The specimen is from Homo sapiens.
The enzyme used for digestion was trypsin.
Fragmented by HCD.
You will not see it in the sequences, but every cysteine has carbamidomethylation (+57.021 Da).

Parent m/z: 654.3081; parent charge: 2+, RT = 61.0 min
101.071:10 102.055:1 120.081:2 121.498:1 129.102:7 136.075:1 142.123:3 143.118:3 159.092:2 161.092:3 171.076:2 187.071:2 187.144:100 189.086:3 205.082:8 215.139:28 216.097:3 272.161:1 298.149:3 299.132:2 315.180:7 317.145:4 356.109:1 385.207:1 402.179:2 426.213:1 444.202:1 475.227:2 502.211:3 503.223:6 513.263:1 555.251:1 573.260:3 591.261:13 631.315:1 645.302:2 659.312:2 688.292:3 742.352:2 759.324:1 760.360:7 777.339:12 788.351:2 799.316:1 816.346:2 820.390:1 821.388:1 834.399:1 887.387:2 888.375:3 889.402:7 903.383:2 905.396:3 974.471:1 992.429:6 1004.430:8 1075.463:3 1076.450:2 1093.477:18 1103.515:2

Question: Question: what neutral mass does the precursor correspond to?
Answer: The m/z less the proton mass (1.00728), all multiplied by 2, is 1306.602 Da.

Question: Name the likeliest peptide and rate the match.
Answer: TITSQWKEEDA
Confidence in the match: high, 99%

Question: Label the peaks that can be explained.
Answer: 205.082 -> y2; 591.261 -> y5; 777.339 -> y6; 905.396 -> y7; 992.429 -> y8; 1093.477 -> y9; 215.139 -> b2; 187.071 -> y2-H2O; 759.324 -> y6-H2O; 887.387 -> y7-H2O; 888.375 -> y7-NH3; 444.202 -> y7-H2O++; 1075.463 -> y9-H2O; 1076.450 -> y9-NH3; 385.207 -> b4-H2O; 513.263 -> b5-H2O; 187.144 -> a2; 645.302 -> prec-H2O++; 161.092 -> int TS-CO; 171.076 -> int TS-H2O; 189.086 -> int TS; 216.097 -> int SQ; 299.132 -> int TSQ-H2O; 315.180 -> int WK; 317.145 -> int TSQ; 402.179 -> int SQW; 502.211 -> int KEED; 503.223 -> int TSQW; 101.071 -> immonium Q; 102.055 -> immonium E; 159.092 -> immonium W

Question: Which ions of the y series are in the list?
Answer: y2, y5, y6, y7, y8 and y9.